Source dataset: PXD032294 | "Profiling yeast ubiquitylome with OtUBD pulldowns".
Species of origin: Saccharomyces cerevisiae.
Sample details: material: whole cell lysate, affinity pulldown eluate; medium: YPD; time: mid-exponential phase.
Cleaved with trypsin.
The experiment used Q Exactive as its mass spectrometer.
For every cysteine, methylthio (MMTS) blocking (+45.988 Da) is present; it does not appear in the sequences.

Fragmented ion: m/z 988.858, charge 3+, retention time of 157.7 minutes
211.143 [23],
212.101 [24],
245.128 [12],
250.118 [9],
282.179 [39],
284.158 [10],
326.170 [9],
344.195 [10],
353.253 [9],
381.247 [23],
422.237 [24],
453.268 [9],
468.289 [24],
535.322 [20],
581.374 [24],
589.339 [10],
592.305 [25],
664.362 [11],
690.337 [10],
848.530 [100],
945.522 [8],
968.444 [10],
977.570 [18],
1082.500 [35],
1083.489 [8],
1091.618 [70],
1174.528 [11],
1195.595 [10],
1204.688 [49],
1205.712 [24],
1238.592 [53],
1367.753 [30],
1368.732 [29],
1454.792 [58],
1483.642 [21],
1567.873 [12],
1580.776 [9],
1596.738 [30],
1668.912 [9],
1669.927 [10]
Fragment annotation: PI internal at 211.14; b2 at 212.10; PAVL internal at 381.25; b4 at 422.24; PILE internal at 453.27; y4 at 468.29; b5 at 535.32; y5 at 581.37; PAVLHA internal at 589.34; b6 at 664.36; y8 at 848.53; y9 at 977.57; b10 at 1082.50; y10 at 1091.62; y11 at 1204.69; y12 at 1367.75; y13 at 1454.79; y14 at 1567.87; b15-NH3 at 1580.78; y15 at 1668.91; y15 M+1 at 1669.93
ID: NPPILESTDDLTTLSYLNEPAVLHAIK
Conf.: 99%
Alternative assignments: n/a
Modified residues: none
Formula: C133H214N32O44
Intensity explained: 64%
Source protein: Myosin-4 (MYO4, P32492)
Position in protein: 66-92
Observed mass: 2963.552 Da